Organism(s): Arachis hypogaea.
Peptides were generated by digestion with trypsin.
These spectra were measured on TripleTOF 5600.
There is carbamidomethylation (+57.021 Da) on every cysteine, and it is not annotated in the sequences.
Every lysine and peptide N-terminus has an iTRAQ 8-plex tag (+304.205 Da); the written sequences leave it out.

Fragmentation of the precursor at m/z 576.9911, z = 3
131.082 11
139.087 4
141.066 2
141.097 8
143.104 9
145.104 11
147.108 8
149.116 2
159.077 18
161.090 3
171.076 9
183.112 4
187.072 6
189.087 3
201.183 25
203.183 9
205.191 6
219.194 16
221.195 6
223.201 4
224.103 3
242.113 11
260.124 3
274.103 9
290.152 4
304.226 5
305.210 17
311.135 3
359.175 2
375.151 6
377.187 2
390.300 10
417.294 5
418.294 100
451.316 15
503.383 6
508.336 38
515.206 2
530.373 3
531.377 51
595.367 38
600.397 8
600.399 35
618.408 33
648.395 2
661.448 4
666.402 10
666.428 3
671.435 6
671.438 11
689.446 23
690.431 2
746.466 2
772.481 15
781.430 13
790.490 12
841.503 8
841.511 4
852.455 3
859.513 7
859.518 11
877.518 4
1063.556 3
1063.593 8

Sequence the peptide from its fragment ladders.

For precursor m/z 576.9911 and charge 3+: neutral mass 1727.951 Da.

y series, C-terminal residue first, counted from water plus a proton (19.018):
y1 451.316: +432.298 = K(+304.21)
y2 508.336: +57.020 = G
y3 595.367: +87.031 = S
y4 666.402: +71.035 = A
y5 781.430: +115.028 = D
y6 852.455: +71.025 = A
What remains between the final y ion and the whole peptide (MH+)? 876.50 = residues not identified by this step

b series, N-terminal end first, starting from the mass of a proton (1.007):
b1 418.294: +417.287 = L/I with the terminal +304.21
b2 531.377: +113.083 = L/I
b3 618.408: +87.031 = S
b4 689.446: +71.038 = A
b5 790.490: +101.044 = T
b6 877.518: +87.028 = S
b(n) 1063.593: +186.075 = maybe W, or A + D, or E + G; order not shown

The match is LISATSADASGK (calculated mass 1727.988 Da). Caveat: nothing in these steps tells L from I.

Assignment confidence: 99%
Fragment assignments: 131.082 -> int(SA-CO), 141.066 -> int(SA-H2O), 159.077 -> int(SA), 161.090 -> int(TS-CO), 171.076 -> int(TS-H2O), 187.072 -> int(AD), 189.087 -> int(TS), 242.113 -> int(SAT-H2O), 260.124 -> int(SAT), 274.103 -> int(SAD), 305.210 -> whole tag, 375.151 -> int(TSAD), 390.300 -> a1, 418.294 -> b1, 451.316 -> y1, 503.383 -> a2, 508.336 -> y2, 531.377 -> b2, 595.367 -> y3, 600.399 -> b3-H2O, 618.408 -> b3, 648.395 -> y4-H2O, 661.448 -> a4, 666.402 -> y4, 671.438 -> b4-H2O, 689.446 -> b4, 772.481 -> b5-H2O, 781.430 -> y5, 790.490 -> b5, 852.455 -> y6, 859.518 -> b6-H2O, 877.518 -> b6, 1063.593 -> b8